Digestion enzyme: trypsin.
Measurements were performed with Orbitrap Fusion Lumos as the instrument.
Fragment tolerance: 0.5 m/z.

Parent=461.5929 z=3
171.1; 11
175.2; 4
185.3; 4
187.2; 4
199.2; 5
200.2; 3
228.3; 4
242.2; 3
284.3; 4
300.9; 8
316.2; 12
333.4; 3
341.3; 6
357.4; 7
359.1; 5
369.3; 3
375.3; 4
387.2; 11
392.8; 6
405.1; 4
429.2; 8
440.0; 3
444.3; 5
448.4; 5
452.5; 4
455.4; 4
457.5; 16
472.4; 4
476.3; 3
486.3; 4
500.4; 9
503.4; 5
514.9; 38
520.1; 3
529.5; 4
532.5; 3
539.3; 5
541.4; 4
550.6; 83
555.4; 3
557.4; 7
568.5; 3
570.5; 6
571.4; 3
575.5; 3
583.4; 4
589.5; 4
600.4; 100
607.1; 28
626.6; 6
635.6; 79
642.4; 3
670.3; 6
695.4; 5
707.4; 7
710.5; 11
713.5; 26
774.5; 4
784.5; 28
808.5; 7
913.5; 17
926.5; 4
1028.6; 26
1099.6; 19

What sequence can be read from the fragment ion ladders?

Converting the precursor at m/z 461.5929 (3+) to neutral mass gives 1381.757 Da.

y ladder as read from the C-terminus, with water plus a proton (19.018) as the base:
y1 175.2: +156.2 = R
y3 375.3: +200.1 = maybe A + E, or L/I + S, or T + V; order not shown
y4 503.4: +128.1 = K/Q
y5 600.4: +97.0 = P
y6 713.5: +113.1 = L/I
y7 784.5: +71.0 = A
y8 913.5: +129.0 = E
y9 1028.6: +115.1 = D
y10 1099.6: +71.0 = A
Spacing between the final y ion and MH+: 283.2 = maybe P + W; order not shown

Here is the b series, read from the N-terminus and starting from a proton (1.007):
b2 171.1: +170.1 = maybe A + V, or G + L/I; order not shown
b3 284.3: +113.2 = L/I
b ion 670.3: +386.0 = a stretch that the mass alone does not identify

Together the steps give {170.1}LADEALP(K/Q){200.1}R, with each open stretch written as its mass. L = Leu or Ile.

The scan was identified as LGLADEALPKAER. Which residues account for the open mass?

170.1 Da is LG, whose residues add up to 170.106.
200.1 Da is AE, whose residues add up to 200.080.
The peptide's calculated mass is 1381.757 Da.

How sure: very likely
Close rivals: LGIADEALPKAER - long shot
Annotation, taking the likeliest candidate: 171.1 -> b_2+, 175.2 -> y_1+, 284.3 -> b_3+, 375.3 -> y_3+, 457.5 -> y_8++, 486.3 -> y_4-NH3+, 503.4 -> y_4+, 514.9 -> y_9++, 550.6 -> y_10++, 600.4 -> y_5+, 607.1 -> y_11++, 635.6 -> y_12++, 670.3 -> b_7+, 695.4 -> y_6-H2O+, 713.5 -> y_6+, 784.5 -> y_7+, 913.5 -> y_8+, 1028.6 -> y_9+, 1099.6 -> y_10+